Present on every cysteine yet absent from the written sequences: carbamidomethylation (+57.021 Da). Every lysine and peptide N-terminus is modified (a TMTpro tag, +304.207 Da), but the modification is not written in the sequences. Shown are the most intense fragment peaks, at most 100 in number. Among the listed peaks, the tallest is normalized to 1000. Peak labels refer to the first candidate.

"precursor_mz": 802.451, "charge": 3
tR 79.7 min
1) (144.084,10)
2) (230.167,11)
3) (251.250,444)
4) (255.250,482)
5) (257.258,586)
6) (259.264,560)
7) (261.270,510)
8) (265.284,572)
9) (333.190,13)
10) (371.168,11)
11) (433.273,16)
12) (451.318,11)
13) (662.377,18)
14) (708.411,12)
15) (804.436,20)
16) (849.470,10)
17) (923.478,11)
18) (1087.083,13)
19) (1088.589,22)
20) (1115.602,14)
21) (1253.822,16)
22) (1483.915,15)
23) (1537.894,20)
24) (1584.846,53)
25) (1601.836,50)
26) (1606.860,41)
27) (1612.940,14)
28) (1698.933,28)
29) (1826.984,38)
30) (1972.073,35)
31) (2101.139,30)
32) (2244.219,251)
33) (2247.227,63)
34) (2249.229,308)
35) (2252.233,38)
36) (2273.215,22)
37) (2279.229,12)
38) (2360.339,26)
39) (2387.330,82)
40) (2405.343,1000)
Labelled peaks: 451.318 is y(1) +K; 708.411 is y(3) +EQ; 1253.822 is y(5) +KL; 1483.915 is y(7) +TE; 1612.940 is y(8) +E; 433.273 is b(1) +Q; 662.377 is b(3) +TQ; 1584.846 is b(8); 849.470 is b(9)++ +L; 1826.984 is b(10) +E; 2405.343 is p
Possible identities:
1. QTQMETEKLEQK: high
Molecular formula: C85[13C]21H180N20[15N]6O33S
Calculated monoisotopic mass: 2404.3453 Da
Intensity explained: 22%
Backbone bonds with an ion: 9 of 11
Precursor neutral mass: 2404.331 Da
Residues the ladder does not order: T2-Q3, T6-E7

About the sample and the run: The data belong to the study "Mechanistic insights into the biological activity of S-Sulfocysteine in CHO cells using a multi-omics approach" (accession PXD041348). Species sampled: Cricetulus griseus. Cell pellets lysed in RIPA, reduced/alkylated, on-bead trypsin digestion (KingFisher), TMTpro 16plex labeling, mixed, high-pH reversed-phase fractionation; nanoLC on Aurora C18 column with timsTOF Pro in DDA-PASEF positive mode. Sample details: run type: fraction series; strain: CHO-K1 GS; material: cells; extract: tryptic peptides, high pH reversed-phase fraction; fraction: fraction 3. Proteins were cut into peptides with trypsin. Instrument of acquisition: timsTOF Pro.